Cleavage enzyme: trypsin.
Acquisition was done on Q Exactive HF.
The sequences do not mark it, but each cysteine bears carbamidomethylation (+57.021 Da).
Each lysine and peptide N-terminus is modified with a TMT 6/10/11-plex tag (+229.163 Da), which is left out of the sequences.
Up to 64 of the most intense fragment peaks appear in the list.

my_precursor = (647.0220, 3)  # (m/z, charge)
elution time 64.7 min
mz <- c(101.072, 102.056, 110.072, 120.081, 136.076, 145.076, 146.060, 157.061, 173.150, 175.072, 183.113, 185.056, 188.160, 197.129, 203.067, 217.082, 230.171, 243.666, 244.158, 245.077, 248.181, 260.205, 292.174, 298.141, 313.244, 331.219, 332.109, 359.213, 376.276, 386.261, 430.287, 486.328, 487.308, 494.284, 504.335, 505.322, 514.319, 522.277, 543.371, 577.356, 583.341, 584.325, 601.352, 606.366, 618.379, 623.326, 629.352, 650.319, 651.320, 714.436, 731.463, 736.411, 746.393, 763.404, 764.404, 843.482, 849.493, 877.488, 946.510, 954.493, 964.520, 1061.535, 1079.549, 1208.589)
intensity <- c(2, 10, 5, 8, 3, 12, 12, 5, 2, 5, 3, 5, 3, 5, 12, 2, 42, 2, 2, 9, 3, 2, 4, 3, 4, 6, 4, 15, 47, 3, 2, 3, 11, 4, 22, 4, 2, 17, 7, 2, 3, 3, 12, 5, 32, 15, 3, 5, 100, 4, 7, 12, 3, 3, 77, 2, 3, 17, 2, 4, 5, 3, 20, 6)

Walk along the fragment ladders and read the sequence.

Precursor (3+) at m/z 647.0220: neutral mass 1938.044 Da.

Stepping through the y ions from the C-terminus, beginning from water plus a proton (19.018):
y1 376.276: +357.258 = K(+229.16)
y2 504.335: +128.059 = Q
y3 618.379: +114.044 = N
y4 731.463: +113.084 = L/I
From the end of the y ladder to the whole peptide (MH+): 1207.59 = an unread stretch

Here is the b series, read from the N-terminus and starting from a proton (1.007):
b1 359.213: +358.206 = E with the terminal +229.16
b2 522.277: +163.064 = Y
b3 651.320: +129.043 = E
b4 764.404: +113.084 = L/I
b5 877.488: +113.084 = L/I
b6 964.520: +87.032 = S
b7 1079.549: +115.029 = D
b8 1208.589: +129.040 = E

Peptide match EYELLSDELNQK; calc. mass 1938.035 Da. The masses do not tell L from I, so that choice is not read from the ladders.

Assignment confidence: confident
Annotation: [(101.072, "imm(Q)"), (102.056, "imm(E)"), (136.076, "imm(Y)"), (175.072, "internal-SD-CO"), (185.056, "internal-SD-H2O"), (203.067, "internal-SD"), (217.082, "internal-DE-CO"), (230.171, "cleaved tag"), (244.158, "y2-NH3 2+"), (245.077, "internal-DE"), (331.219, "a1"), (332.109, "internal-SDE"), (359.213, "b1"), (376.276, "y1"), (486.328, "y2-H2O"), (487.308, "y2-NH3"), (494.284, "a2"), (504.335, "y2"), (522.277, "b2"), (601.352, "y3-NH3"), (618.379, "y3"), (623.326, "a3"), (651.320, "b3"), (714.436, "y4-NH3"), (731.463, "y4"), (736.411, "a4"), (746.393, "b4-H2O"), (764.404, "b4"), (843.482, "y5-NH3"), (849.493, "a5"), (877.488, "b5"), (946.510, "b6-H2O"), (964.520, "b6"), (1061.535, "b7-H2O"), (1079.549, "b7"), (1208.589, "b8")]